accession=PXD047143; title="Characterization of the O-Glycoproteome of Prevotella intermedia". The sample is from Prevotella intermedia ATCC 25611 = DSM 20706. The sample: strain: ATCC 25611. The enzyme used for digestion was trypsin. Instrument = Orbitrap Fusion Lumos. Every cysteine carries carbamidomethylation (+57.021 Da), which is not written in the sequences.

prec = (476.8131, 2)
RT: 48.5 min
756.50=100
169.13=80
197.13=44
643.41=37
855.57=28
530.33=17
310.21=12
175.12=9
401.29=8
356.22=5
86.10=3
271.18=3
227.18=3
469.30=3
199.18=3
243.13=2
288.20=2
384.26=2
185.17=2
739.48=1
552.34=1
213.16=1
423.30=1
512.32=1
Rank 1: PVILEIIR
ID confidence: 50%
Lower-ranked matches: PVLLEIIR, 50%
Mass alone cannot separate the I and L versions.
Fragment assignments, taking the likeliest candidate: {"86.10": "L/I immonium", "169.13": "a2", "175.12": "y1", "185.17": "int(VI-28)", "197.13": "b2", "199.18": "int(IL-28)", "213.16": "int(VI)", "227.18": "int(IL)", "243.13": "int(LE)", "271.18": "y2-17", "288.20": "y2", "310.21": "b3", "356.22": "int(ILE)", "384.26": "y3-17", "401.29": "y3", "423.30": "b4", "469.30": "int(ILEI)", "512.32": "y4-18", "530.33": "y4", "552.34": "b5", "643.41": "y5", "739.48": "y6-17", "756.50": "y6", "855.57": "y7"}